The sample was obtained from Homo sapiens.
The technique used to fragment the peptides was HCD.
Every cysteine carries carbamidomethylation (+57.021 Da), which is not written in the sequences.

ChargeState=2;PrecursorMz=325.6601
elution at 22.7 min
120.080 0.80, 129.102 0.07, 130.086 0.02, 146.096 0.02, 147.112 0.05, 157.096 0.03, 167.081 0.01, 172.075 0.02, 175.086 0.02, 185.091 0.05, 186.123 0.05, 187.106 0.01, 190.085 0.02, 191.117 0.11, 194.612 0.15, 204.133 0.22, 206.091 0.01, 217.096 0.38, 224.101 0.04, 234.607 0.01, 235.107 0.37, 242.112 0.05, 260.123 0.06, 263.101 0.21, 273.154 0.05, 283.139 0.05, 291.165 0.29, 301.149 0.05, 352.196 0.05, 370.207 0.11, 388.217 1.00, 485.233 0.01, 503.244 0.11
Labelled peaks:
mz,ion
388.217,y4
120.080,imm(F)
235.107,a2
291.165,y3
204.133,y2
263.101,b2
194.612,y4^2
370.207,y4-H2O
503.244,y5
129.102,y1-H2O
185.091,internal PS
147.112,y1
186.123,y2-H2O
242.112,internal PSG
273.154,y3-H2O
224.101,internal PSG-H2O
157.096,internal PS-CO
130.086,y1-NH3
485.233,y5-H2O
167.081,internal PS-H2O
187.106,y2-NH3
Best candidate: FDPSGK (99%)
Theoretical neutral mass: 649.3071 Da; Share of listed intensity explained: 82%; Bond coverage: 5 of 5; Precursor neutral mass: 649.306 Da; Order not shown by the fragments: none